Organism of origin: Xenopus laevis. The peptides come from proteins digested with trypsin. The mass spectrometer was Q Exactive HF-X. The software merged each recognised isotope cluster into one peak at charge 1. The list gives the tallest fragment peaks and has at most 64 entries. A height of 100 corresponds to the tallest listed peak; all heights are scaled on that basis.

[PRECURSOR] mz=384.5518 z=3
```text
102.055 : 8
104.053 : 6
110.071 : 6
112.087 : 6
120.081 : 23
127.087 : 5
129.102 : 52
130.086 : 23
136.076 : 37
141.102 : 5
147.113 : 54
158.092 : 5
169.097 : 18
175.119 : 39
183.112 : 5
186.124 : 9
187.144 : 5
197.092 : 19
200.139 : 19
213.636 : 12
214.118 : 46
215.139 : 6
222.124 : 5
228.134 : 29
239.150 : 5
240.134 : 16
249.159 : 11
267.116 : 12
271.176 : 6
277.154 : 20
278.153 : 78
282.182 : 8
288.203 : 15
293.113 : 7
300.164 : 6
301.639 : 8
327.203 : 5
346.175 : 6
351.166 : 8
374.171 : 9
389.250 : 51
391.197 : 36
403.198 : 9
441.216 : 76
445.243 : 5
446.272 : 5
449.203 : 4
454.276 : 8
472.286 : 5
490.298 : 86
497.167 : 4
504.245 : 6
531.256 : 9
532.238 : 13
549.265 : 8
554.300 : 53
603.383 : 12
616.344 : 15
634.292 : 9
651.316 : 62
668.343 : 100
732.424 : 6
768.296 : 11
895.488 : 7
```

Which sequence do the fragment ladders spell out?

Precursor m/z 384.5518, charge 3+, neutral mass 1150.634 Da.

Stepping through the y ions from the C-terminus, beginning from water plus a proton (19.018):
y1 175.119: +156.101 = R
y2 288.203: +113.084 = L/I
y3 389.250: +101.047 = T
y4 490.298: +101.048 = T
y5 603.383: +113.085 = L/I
y6 732.424: +129.041 = E
y7 895.488: +163.064 = Y
MH+ minus the last y ion: 256.15 = perhaps K + Q (order unknown)

That gives {256.15}YELTTLR; these steps do not settle the rest. L = Leu or Ile.

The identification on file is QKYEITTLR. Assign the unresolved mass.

QK accounts for the 256.15 gap (calc. 256.154).
The whole peptide comes to 1150.635 Da, against 1150.634 measured.

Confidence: 99%
Interpreted peaks:
imm E	102.055
imm R-NH3	112.087
b2-H2O^2+	120.081
imm Y	136.076
y1-NH3	158.092
y1	175.119
y3-H2O^2+	186.124
b2-H2O	239.150
b2-NH3	240.134
y2-NH3	271.176
y2	288.203
y3	389.250
b3-NH3	403.198
y4-H2O	472.286
y4	490.298
b4-H2O	531.256
b4-NH3	532.238
b4	549.265
y5	603.383
y6	732.424
y7	895.488